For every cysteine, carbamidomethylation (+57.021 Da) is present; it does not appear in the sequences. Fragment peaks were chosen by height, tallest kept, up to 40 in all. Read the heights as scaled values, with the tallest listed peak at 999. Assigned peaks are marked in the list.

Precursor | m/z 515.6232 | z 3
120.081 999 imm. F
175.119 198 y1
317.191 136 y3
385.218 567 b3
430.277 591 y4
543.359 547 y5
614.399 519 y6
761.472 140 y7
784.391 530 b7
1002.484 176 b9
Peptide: RLDPSSQFALIAAR
Confidence: 0.99
Mods: none; Calculated monoisotopic mass: 1543.8471 Da; Bond coverage: 7 of 13; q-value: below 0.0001; Observed mass: 1543.848 Da; Stretches of unproven order: R1-D3, P4-Q7

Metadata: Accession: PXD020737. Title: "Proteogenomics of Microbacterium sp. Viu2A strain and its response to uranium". The sample was prepared from Microbacterium sp. Sample conditions: strain: Viu2A. Proteins were digested with trypsin. Spectra were acquired on Q Exactive HF.